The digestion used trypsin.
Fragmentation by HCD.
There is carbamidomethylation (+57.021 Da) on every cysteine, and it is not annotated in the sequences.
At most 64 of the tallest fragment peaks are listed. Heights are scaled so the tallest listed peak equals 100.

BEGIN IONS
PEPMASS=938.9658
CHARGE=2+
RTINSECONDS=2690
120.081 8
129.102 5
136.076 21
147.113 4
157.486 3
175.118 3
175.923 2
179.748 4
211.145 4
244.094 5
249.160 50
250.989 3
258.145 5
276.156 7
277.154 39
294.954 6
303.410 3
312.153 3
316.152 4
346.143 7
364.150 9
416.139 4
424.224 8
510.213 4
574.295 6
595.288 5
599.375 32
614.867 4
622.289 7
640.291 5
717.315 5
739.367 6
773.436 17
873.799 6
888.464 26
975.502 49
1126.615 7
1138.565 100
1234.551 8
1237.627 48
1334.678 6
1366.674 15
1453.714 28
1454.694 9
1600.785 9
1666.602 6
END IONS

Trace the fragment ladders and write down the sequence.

A precursor at m/z 938.9658 with charge 2+ means a neutral mass of 1875.917 Da.

For the y series, read from the C-terminus and start from water plus a proton (19.018):
y1 147.113: +128.095 = K
y2 276.156: +129.043 = E
y 599.375: +323.219 = a gap that this step does not resolve
y 773.436: +174.061 = a mass that would fit S + S
y 888.464: +115.028 = D
y 975.502: +87.038 = S
y 1138.565: +163.063 = Y
y 1237.627: +99.062 = V
y 1366.674: +129.047 = E
y 1453.714: +87.040 = S
y 1600.785: +147.071 = F
Subtracting the last y ion from MH+: 276.14 = tentatively L/I + Y, order unknown

Start at 1.007 (a proton) and follow the b series from the N-terminus:
b2 277.154: +276.147 = tentatively L/I + Y, order unknown
b3 424.224: +147.070 = F
b5 640.291: +216.067 = tentatively D + T, or E + S, order unknown
b6 739.367: +99.076 = V

So far the sequence reads [276.147 Da]FSEVYSD[174.061 Da][323.219 Da]EK, with masses in place of the unread parts.

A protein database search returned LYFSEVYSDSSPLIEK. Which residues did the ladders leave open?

LY accounts for the 276.147 gap (calc. 276.147).
SS accounts for the 174.061 gap (calc. 174.064).
PLI accounts for the 323.219 gap (calc. 323.221).
The whole peptide comes to 1875.914 Da, against 1875.917 measured.

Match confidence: 99%
Fragment annotation:
| m/z | ion |
|---|---|
| 120.081 | imm(F) |
| 129.102 | y1-H2O |
| 136.076 | imm(Y) |
| 147.113 | y1 |
| 211.145 | internal PL |
| 249.160 | a2 |
| 258.145 | y2-H2O |
| 276.156 | y2 |
| 277.154 | b2 |
| 316.152 | internal SEV |
| 346.143 | internal FSE-H2O |
| 364.150 | internal FSE |
| 424.224 | b3 |
| 599.375 | y5 |
| 622.289 | b5-H2O |
| 640.291 | b5 |
| 739.367 | b6 |
| 773.436 | y7 |
| 888.464 | y8 |
| 975.502 | y9 |
| 1138.565 | y10 |
| 1237.627 | y11 |
| 1366.674 | y12 |
| 1453.714 | y13 |
| 1600.785 | y14 |